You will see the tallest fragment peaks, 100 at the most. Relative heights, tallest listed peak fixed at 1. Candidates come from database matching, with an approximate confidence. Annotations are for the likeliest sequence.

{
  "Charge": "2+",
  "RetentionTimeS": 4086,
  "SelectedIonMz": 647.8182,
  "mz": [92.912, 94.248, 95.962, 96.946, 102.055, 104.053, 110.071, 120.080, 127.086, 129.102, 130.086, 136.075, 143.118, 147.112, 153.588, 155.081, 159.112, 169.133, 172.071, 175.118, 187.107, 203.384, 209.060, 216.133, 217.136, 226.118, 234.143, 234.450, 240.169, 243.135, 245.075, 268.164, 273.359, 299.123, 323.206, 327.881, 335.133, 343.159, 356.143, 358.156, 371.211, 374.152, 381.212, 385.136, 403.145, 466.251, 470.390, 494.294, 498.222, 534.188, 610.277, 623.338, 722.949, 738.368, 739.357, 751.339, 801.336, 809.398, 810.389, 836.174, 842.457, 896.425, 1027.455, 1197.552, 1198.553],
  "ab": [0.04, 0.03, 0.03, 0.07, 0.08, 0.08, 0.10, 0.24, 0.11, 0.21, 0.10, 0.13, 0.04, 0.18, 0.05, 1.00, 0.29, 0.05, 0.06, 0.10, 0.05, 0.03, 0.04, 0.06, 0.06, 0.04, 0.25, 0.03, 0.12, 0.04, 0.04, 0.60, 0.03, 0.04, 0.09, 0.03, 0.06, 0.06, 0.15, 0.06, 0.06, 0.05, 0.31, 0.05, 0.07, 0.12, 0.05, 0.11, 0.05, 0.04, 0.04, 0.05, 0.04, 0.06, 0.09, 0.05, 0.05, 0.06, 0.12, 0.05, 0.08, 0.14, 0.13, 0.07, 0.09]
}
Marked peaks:
b2: 155.08
b3: 268.16
y3: 381.21
y2: 234.14
imm(F): 120.08
y1-H2O: 129.10
y1: 147.11
y8: 896.43
a3: 240.17
y4: 494.29
a2: 127.09
y1-NH3: 130.09
imm(M): 104.05
imm(E): 102.06
internal-SADE: 403.15
y7: 809.40
y6: 738.37
internal-DEI: 358.16
y2-H2O: 216.13
y5: 623.34
b8: 801.34
internal-DE: 245.08
internal-EI: 243.14
Matches:
  PGLMSADEIFSK 99%
Chemical formula: C57H91N13O19S
Calculated monoisotopic mass: 1293.6275 Da
Mass error: -4.4 ppm
Bonds covered: 10 of 11
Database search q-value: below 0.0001
Species: Nitrospira moscoviensis
Order not fixed by the main ion series: P1-G2

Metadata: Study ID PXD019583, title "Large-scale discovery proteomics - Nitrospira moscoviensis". This one is from Nitrospira moscoviensis. Sample conditions: run type: fraction series; strain: M-1; genome: NZ_CP011801.1; material: cells; medium: NOB mineral salts medium with nitrite; setting: membrane bioreactor, steady state; extract: soluble protein fraction, high pH reversed-phase fractionated; fraction: high pH fraction 8. Digestion of the proteins employed trypsin. Instrument = Q Exactive.